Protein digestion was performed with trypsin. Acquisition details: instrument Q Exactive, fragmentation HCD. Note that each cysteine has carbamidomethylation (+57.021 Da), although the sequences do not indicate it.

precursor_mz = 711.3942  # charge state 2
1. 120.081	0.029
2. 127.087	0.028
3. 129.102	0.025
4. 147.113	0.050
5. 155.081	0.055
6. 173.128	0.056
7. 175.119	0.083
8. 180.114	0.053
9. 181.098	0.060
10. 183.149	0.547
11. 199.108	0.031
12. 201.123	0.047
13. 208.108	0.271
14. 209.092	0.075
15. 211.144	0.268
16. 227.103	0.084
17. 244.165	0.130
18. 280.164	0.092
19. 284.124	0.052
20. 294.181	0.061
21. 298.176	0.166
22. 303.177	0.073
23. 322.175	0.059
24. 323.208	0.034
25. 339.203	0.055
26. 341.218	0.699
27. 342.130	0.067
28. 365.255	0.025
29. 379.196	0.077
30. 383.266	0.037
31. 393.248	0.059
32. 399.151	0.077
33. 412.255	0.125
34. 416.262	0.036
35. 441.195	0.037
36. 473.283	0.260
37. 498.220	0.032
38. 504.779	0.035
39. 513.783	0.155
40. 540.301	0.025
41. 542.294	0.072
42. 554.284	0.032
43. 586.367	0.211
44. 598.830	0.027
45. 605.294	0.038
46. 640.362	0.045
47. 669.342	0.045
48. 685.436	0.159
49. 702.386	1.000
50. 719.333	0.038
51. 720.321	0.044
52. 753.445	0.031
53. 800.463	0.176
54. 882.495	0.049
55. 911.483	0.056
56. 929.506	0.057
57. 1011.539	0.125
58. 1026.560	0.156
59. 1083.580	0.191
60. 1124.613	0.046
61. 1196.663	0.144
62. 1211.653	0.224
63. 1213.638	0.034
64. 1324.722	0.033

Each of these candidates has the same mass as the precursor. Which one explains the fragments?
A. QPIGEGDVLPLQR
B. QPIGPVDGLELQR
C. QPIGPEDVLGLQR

C - QPIGPEDVLGLQR. Matched fragment ions of the b and y series: 10 for A, 11 for B and 15 for C.

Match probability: 99%
Peak assignments: 127.09 [int. GP-CO]; 155.08 [int. GP]; 175.12 [y_1+]; 183.15 [int. PI-CO]; 199.11 [int. PE-CO]; 208.11 [b_2-H2O+]; 209.09 [b_2-NH3+]; 211.14 [int. PI]; 227.10 [int. PE]; 284.12 [int. GPE]; 303.18 [y_2+]; 322.18 [b_3-NH3+]; 339.20 [b_3+]; 342.13 [int. PED]; 379.20 [b_4-NH3+]; 383.27 [int. VLGL]; 399.15 [int. GPED]; 412.26 [int. LGLQ]; 416.26 [y_3+]; 441.20 [int. PEDV]; 473.28 [y_4+]; 504.78 [y_9-H2O++]; 513.78 [y_9++]; 542.29 [y_10++]; 554.28 [int. PEDVL]; 586.37 [y_5+]; 598.83 [y_11++]; 605.29 [b_6-NH3+]; 685.44 [y_6+]; 702.39 [precursor-H2O++]; 719.33 [b_7-H2O+]; 720.32 [b_7-NH3+]; 800.46 [y_7+]; 929.51 [y_8+]; 1026.56 [y_9+]; 1083.58 [y_10+]; 1196.66 [y_11+]